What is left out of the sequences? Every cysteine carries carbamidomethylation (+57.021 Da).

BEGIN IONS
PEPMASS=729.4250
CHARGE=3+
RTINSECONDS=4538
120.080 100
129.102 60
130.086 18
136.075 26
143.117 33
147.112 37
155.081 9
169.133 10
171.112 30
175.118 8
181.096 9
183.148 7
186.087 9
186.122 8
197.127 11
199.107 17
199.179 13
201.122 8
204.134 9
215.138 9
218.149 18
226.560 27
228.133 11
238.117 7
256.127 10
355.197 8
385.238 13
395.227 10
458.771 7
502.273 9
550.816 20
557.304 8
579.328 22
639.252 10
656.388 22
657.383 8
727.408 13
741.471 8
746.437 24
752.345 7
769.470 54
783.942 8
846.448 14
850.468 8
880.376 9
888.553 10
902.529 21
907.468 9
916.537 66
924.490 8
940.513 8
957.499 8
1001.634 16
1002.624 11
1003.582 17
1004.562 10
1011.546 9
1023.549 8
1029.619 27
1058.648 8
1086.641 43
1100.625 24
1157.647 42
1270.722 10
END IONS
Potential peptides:
- RPVGVFLFLGPTGVGKTELAK | 0.99
Share of listed intensity explained: 72%; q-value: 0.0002; Protein match: ATPase with chaperone activity, ATP-binding subunit (Ferpe_0424, H9UAM1); Location: 543-563; Measured neutral mass: 2185.253 Da; Order not shown by the fragments: R1-F6, G13-V14, G15-L19
Peak identities: 120.080 is F immonium; 129.102 is y1-H2O; 130.086 is y1-NH3; 143.117 is int. LG-CO; 147.112 is y1; 155.081 is int. GP; 169.133 is int. PV-CO; 171.112 is int. LG; 181.096 is int. PT-H2O; 186.122 is int. GK; 197.127 is int. PV; 199.107 is int. PT; 201.122 is y2-NH3; 218.149 is y2; 238.117 is int. GPT-H2O; 256.127 is int. GPT; 355.197 is int. PTGV; 385.238 is b7++; 458.771 is b8++; 550.816 is y11++; 579.328 is y12++; 656.388 is b6; 741.471 is a7; 746.437 is y7; 769.470 is b7; 902.529 is y9; 916.537 is b8; 1003.582 is y10; 1029.619 is b9; 1058.648 is a10; 1086.641 is b10; 1100.625 is y11; 1157.647 is y12; 1270.722 is y13

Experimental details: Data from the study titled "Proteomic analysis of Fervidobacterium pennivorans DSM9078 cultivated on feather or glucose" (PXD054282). The sample material stems from Fervidobacterium pennivorans DSM 9078. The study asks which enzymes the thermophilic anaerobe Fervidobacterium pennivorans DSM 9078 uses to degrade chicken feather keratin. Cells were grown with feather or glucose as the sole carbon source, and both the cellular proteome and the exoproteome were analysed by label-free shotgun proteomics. Recorded for this sample: strain: DSM 9078; genome: CP003260. Proteolysis was carried out with trypsin. Data acquired on Orbitrap Exploris 480.